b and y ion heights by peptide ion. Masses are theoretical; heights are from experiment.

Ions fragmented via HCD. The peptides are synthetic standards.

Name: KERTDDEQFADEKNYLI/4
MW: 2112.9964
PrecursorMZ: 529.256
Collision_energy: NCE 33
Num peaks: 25
132.102 999 y(1)
245.186 95 y(2)
258.145 42 b(2)
258.150 42 b(4) 2+
315.664 42 b(5) 2+
373.177 234 b(6) 2+
414.246 91 b(3)
437.699 191 b(7) 2+
501.728 908 b(8) 2+
556.785 53 y(9) 2+
569.592 175 b(14) 3+
575.262 375 b(9) 2+
610.781 153 b(10) 2+
623.947 111 b(15) 3+
630.321 68 b(5)
668.294 234 b(11) 2+
732.815 189 b(12) 2+
745.348 114 b(6)
796.863 182 b(13) 2+
853.884 190 b(14) 2+
874.390 122 b(7)
894.457 54 y(7)
935.416 129 b(15) 2+
1002.449 127 b(8)
1149.517 39 b(9)

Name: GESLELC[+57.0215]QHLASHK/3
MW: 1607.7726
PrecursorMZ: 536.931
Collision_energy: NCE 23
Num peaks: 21
147.113 16 y(1)
187.071 389 b(2)
274.103 119 b(3)
284.172 7 y(2)
346.696 5 y(6) 2+
371.204 14 y(3)
387.187 28 b(4)
410.725 10 y(7) 2+
442.241 15 y(4)
490.740 127 y(8) 2+
516.230 25 b(5)
547.282 280 y(9) 2+
555.325 9 y(5)
611.803 539 y(10) 2+
629.314 13 b(6)
668.346 233 y(11) 2+
692.384 7 y(6)
711.862 999 y(12) 2+
731.841 8 b(13) 2+
820.442 4 y(7)
980.473 7 y(8)

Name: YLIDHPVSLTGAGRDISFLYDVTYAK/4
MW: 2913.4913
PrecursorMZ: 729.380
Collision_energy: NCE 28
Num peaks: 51
147.113 117 y(1)
218.150 119 y(2)
277.155 622 b(2)
381.213 153 y(3)
390.239 21 b(3)
419.727 37 b(7) 2+
430.213 252 y(7) 2+
463.243 85 b(8) 2+
482.261 299 y(4)
486.755 81 y(8) 2+
505.266 28 b(4)
519.785 39 b(9) 2+
560.290 23 y(9) 2+
570.305 110 b(16) 3+
570.308 110 b(10) 2+
581.329 352 y(5)
598.819 24 b(11) 2+
599.316 53 b(17) 3+
634.338 15 b(12) 2+
642.325 173 b(5)
648.339 15 b(18) 3+
696.356 701 y(6)
739.377 20 b(6)
740.388 39 b(20) 3+
758.399 83 y(21) 3+
798.412 100 b(15) 2+
804.085 124 y(22) 3+
824.422 101 y(14) 2+
838.446 69 b(7)
842.427 122 y(23) 3+
854.954 74 b(16) 2+
859.420 999 y(7)
859.941 92 y(15) 2+
880.122 991 y(24) 3+
888.452 659 y(16) 2+
898.471 421 b(17) 2+
917.817 257 y(25) 3+
925.478 178 b(8)
938.976 406 y(17) 2+
972.005 737 b(18) 2+
972.504 966 y(8)
995.518 72 y(18) 2+
1028.547 424 b(19) 2+
1038.562 112 b(9)
1039.034 132 y(19) 2+
1088.568 34 y(20) 2+
1110.078 24 b(20) 2+
1119.572 41 y(9)
1137.094 274 y(21) 2+
1167.592 52 b(21) 2+
1206.604 29 y(10)

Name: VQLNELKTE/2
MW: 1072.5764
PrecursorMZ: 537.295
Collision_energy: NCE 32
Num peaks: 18
148.060 95 y(1)
228.134 999 b(2)
249.108 195 y(2)
341.218 82 b(3)
367.190 5 y(6) 2+
377.203 375 y(3)
423.732 10 y(7) 2+
455.261 20 b(4)
487.761 23 y(8) 2+
490.287 199 y(4)
584.304 42 b(5)
619.330 95 y(5)
697.388 22 b(6)
733.373 272 y(6)
825.483 8 b(7)
846.457 567 y(7)
926.531 13 b(8)
974.515 44 y(8)